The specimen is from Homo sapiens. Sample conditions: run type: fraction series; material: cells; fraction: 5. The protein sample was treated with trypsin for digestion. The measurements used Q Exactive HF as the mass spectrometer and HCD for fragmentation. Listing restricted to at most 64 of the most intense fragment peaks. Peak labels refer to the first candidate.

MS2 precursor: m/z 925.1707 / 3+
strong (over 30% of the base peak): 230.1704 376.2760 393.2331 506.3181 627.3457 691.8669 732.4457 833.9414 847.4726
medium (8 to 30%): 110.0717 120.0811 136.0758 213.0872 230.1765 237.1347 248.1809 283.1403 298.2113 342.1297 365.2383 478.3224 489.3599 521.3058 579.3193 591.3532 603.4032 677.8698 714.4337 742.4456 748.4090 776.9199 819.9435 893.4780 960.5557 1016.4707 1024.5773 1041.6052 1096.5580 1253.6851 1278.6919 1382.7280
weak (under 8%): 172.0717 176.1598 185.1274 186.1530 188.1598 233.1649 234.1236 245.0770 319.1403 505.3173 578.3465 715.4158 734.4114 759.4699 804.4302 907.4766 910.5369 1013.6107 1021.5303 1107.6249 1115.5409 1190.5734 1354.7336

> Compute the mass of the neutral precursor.
The calculation (m/z − 1.00728) × 3 returns 2772.490 Da.

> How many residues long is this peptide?
A total of 20 residues.

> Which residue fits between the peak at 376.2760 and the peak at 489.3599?
Delta = 113.0839; match: leucine or isoleucine (L/I) (residue mass 113.0841).

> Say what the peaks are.
tag ion (230.1704), b(9)^2 (627.3457), y(1) (376.2760), y(5) (847.4726), b(13)^2 (833.9414), b(10)^2 (691.8669), b(2) (506.3181), y(4) (732.4457), b(1) (393.2331), imm F (120.0811), y(2) (489.3599), y(3) (603.4032), b(4)-17 (742.4456), b(9) (1253.6851), b(12)^2 (776.9199), y(6) (960.5557), b(7)-17 (1024.5773), b(10) (1382.7280), imm Y (136.0758), a(1) (365.2383), b(7)^2 (521.3058), internal PDE (342.1297), b(7) (1041.6052), y(4)-18 (714.4337), b(11)^2 (748.4090), internal PD (213.0872), internal PAN (283.1403), a(2) (478.3224), y(9) (1278.6919), y(7) (1107.6249), internal GNF (319.1403), b(14)^2 (907.4766), b(6)-17 (910.5369), internal GN (172.0717), b(4) (759.4699), b(16)^2 (1021.5303), a(7) (1013.6107), internal DE (245.0770), a(10) (1354.7336), y(4)-17 (715.4158)

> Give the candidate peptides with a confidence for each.
- [TMT6plex]-YLPRPANPDEIGNFIDENLK[TMT6plex] (prob. 0.99)

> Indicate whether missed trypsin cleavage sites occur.
Missed sites: 0.

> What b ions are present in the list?
b1, b2, b4, b7, b9, b10, b11, b12, b13, b14 and b16.

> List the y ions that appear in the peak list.
y1, y2, y3, y4, y5, y6, y7 and y9.